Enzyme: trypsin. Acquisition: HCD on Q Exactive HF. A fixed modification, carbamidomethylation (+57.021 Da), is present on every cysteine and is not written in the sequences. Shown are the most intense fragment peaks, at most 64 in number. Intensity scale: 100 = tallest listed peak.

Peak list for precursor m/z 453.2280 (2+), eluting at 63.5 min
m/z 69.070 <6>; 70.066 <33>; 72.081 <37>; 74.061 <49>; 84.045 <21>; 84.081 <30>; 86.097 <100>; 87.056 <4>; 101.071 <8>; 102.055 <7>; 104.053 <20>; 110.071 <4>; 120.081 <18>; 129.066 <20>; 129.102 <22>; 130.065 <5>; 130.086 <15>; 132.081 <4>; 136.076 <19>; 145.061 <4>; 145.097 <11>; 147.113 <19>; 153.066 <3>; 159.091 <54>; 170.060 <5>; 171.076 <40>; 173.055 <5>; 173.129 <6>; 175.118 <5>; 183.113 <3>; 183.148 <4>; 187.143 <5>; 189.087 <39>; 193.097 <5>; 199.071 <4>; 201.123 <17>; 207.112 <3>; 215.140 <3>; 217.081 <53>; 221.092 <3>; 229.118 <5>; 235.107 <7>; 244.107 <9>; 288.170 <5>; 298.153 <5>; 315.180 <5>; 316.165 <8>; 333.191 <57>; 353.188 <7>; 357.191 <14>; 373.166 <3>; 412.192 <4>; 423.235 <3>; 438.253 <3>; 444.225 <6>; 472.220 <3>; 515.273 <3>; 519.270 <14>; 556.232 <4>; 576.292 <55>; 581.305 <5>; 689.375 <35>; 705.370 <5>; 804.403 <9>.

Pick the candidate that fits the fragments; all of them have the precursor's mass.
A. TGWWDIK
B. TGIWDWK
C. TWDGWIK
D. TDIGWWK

Option: D; peptide: TDIGWWK.

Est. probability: 99%
Annotated peaks: [(74.061, "a1"), (84.081, "immonium K-NH3"), (86.097, "immonium L/I"), (129.102, "y1-H2O"), (130.086, "y1-NH3"), (147.113, "y1"), (159.091, "immonium W"), (189.087, "a2"), (199.071, "b2-H2O"), (201.123, "internal DI-CO"), (217.081, "b2"), (229.118, "internal DI"), (244.107, "internal GW"), (315.180, "y2-H2O"), (316.165, "y2-NH3"), (333.191, "y2"), (357.191, "internal IGW"), (373.166, "internal WW"), (444.225, "precursor-H2O²⁺"), (472.220, "internal DIGW"), (519.270, "y3"), (576.292, "y4"), (689.375, "y5"), (804.403, "y6")]